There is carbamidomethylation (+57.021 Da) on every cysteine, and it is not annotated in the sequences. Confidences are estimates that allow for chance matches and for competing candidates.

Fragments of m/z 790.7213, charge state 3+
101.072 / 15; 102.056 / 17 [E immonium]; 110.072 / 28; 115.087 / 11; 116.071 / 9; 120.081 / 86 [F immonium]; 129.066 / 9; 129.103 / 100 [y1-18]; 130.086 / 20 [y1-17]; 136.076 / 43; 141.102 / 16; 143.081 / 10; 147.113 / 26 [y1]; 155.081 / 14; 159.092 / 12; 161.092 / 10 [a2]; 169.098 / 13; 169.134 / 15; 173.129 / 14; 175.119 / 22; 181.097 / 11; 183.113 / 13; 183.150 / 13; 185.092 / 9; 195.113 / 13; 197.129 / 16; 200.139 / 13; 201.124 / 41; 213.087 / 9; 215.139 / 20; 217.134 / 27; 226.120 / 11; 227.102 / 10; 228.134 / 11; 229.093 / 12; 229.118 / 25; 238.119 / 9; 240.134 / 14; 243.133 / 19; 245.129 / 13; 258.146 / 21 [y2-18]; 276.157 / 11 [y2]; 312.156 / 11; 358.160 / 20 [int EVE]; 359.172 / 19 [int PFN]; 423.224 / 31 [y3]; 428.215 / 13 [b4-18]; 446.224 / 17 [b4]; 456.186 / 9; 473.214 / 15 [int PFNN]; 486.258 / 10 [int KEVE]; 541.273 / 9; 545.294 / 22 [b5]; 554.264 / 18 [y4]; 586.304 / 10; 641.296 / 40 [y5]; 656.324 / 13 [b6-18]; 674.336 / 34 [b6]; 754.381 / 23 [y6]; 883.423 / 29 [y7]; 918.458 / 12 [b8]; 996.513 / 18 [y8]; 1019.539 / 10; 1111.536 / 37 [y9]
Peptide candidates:
#1 TSKEVEPFNNIDIEISMFEK (prob. 0.99)
Mods: none; Error: -1.7 ppm; Matched intensity: 53%; Bond coverage: 13 of 19; Protein match: Structural maintenance of chromosomes flexible hinge domain-containing protein 1 (SMCHD1, A6NHR9); Protein positions: 364-383; Measured neutral mass: 2369.142 Da; Order taken from the database: T1-E4, P7-F8, N9-I11

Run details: Sample origin: Homo sapiens. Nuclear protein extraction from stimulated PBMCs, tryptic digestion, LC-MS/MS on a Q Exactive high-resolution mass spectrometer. Experimental condition: material: peripheral blood mononuclear cells; treatment: inflammatory stimulation; extract: nuclear proteins; method: Q Exactive LC-MS/MS. Peptides were produced with trypsin as the protease. Peptide fragmentation: HCD.